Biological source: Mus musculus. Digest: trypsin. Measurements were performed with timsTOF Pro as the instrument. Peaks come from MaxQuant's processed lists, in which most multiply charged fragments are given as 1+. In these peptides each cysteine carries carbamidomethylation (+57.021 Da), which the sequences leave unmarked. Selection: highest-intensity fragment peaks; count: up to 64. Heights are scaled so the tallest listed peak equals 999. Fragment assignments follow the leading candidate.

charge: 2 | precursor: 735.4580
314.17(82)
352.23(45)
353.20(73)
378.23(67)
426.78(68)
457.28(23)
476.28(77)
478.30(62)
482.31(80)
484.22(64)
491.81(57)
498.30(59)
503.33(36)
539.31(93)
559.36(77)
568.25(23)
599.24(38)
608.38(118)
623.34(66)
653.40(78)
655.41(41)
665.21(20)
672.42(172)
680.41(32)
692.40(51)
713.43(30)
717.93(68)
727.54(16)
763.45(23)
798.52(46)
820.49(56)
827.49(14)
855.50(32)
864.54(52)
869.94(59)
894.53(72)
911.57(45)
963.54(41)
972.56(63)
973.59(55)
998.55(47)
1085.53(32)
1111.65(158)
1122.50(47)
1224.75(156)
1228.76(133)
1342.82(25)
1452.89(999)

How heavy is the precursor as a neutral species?
The value is 1468.901 Da, the product of (m/z − 1.00728) and 2.

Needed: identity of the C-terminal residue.
Lysine (K)

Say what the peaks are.
559.36: y5
672.42: y6
972.56: y9
1228.76: y11
911.57: b8
491.81: b9^2
1111.65: b10
1224.75: b11
655.41: y6-NH3
827.49: y8-NH3
608.38: b5-H2O
894.53: b8-NH3
653.40: b12-H2O^2
314.17: internal LAE

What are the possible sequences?
* QIKKQTALAELVK [0.99]